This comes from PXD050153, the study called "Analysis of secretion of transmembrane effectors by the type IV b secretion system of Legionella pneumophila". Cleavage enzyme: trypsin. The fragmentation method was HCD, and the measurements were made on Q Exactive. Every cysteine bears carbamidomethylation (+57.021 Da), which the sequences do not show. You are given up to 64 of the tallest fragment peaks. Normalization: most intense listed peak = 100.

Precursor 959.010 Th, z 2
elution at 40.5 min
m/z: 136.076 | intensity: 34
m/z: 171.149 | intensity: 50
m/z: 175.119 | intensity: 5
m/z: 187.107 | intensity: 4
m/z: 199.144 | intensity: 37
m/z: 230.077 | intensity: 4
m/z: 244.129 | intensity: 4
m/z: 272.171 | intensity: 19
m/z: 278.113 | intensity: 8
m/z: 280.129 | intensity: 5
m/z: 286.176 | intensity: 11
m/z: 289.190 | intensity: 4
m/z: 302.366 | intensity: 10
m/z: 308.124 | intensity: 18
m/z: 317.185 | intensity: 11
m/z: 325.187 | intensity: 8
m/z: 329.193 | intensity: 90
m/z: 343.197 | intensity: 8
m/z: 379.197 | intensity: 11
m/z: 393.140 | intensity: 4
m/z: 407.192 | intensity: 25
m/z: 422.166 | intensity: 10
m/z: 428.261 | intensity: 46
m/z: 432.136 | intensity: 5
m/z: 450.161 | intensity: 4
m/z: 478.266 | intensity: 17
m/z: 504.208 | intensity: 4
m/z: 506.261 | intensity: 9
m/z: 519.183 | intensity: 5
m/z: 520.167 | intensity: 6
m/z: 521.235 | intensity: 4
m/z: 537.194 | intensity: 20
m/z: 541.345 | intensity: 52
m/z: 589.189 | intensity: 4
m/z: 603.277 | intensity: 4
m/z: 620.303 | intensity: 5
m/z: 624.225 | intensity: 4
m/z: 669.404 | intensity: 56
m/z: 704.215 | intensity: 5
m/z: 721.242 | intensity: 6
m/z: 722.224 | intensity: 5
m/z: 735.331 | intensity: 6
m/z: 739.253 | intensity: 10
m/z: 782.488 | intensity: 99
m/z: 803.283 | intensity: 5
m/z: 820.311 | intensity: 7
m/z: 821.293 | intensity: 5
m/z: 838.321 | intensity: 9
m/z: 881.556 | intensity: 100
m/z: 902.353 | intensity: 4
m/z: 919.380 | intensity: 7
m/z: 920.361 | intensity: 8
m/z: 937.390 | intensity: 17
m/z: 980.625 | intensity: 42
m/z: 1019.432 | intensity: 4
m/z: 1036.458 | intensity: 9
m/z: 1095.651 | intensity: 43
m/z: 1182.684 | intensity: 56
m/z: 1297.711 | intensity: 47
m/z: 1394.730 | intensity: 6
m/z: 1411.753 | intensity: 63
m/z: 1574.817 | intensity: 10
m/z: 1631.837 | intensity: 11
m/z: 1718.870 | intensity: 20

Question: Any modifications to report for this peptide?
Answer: Nope.

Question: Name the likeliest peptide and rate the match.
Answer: VVSGYNDSDVVLQIVGPR
Probability: 0.99

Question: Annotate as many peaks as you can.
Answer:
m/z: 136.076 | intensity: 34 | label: Y immonium
m/z: 171.149 | intensity: 50 | label: a2
m/z: 175.119 | intensity: 5 | label: y1
m/z: 187.107 | intensity: 4 | label: internal-VS
m/z: 199.144 | intensity: 37 | label: b2
m/z: 230.077 | intensity: 4 | label: internal-ND
m/z: 244.129 | intensity: 4 | label: internal-VSG
m/z: 272.171 | intensity: 19 | label: y2
m/z: 278.113 | intensity: 8 | label: internal-YN
m/z: 280.129 | intensity: 5 | label: none
m/z: 286.176 | intensity: 11 | label: b3
m/z: 289.190 | intensity: 4 | label: none
m/z: 302.366 | intensity: 10 | label: none
m/z: 308.124 | intensity: 18 | label: internal-SGY
m/z: 317.185 | intensity: 11 | label: none
m/z: 325.187 | intensity: 8 | label: b4-H2O
m/z: 329.193 | intensity: 90 | label: y3
m/z: 343.197 | intensity: 8 | label: b4
m/z: 379.197 | intensity: 11 | label: none
m/z: 393.140 | intensity: 4 | label: internal-YND
m/z: 407.192 | intensity: 25 | label: internal-VSGY
m/z: 422.166 | intensity: 10 | label: internal-SGYN
m/z: 428.261 | intensity: 46 | label: y4
m/z: 432.136 | intensity: 5 | label: internal-NDSD
m/z: 450.161 | intensity: 4 | label: internal-GYND
m/z: 478.266 | intensity: 17 | label: a5
m/z: 504.208 | intensity: 4 | label: none
m/z: 506.261 | intensity: 9 | label: b5
m/z: 519.183 | intensity: 5 | label: none
m/z: 520.167 | intensity: 6 | label: none
m/z: 521.235 | intensity: 4 | label: none
m/z: 537.194 | intensity: 20 | label: none
m/z: 541.345 | intensity: 52 | label: y5
m/z: 589.189 | intensity: 4 | label: none
m/z: 603.277 | intensity: 4 | label: b6-NH3
m/z: 620.303 | intensity: 5 | label: b6
m/z: 624.225 | intensity: 4 | label: none
m/z: 669.404 | intensity: 56 | label: y6
m/z: 704.215 | intensity: 5 | label: none
m/z: 721.242 | intensity: 6 | label: none
m/z: 722.224 | intensity: 5 | label: none
m/z: 735.331 | intensity: 6 | label: b7
m/z: 739.253 | intensity: 10 | label: none
m/z: 782.488 | intensity: 99 | label: y7
m/z: 803.283 | intensity: 5 | label: none
m/z: 820.311 | intensity: 7 | label: none
m/z: 821.293 | intensity: 5 | label: none
m/z: 838.321 | intensity: 9 | label: none
m/z: 881.556 | intensity: 100 | label: y8
m/z: 902.353 | intensity: 4 | label: none
m/z: 919.380 | intensity: 7 | label: b9-H2O
m/z: 920.361 | intensity: 8 | label: b9-NH3
m/z: 937.390 | intensity: 17 | label: b9
m/z: 980.625 | intensity: 42 | label: y9
m/z: 1019.432 | intensity: 4 | label: b10-NH3
m/z: 1036.458 | intensity: 9 | label: b10
m/z: 1095.651 | intensity: 43 | label: y10
m/z: 1182.684 | intensity: 56 | label: y11
m/z: 1297.711 | intensity: 47 | label: y12
m/z: 1394.730 | intensity: 6 | label: y13-NH3
m/z: 1411.753 | intensity: 63 | label: y13
m/z: 1574.817 | intensity: 10 | label: y14
m/z: 1631.837 | intensity: 11 | label: y15
m/z: 1718.870 | intensity: 20 | label: y16

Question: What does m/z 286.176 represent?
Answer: Ion b3 is the peak at m/z 286.176: the first 3 residues (VVS), charge 1+.

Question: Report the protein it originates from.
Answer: Uncharacterized protein (JBJ86_13965, A0A128R001), residues 42 to 59; it is shared, with other genes numbering 1.

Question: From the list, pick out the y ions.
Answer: y1, y2, y3, y4, y5, y6, y7, y8, y9, y10, y11, y12, y13, y14, y15 and y16.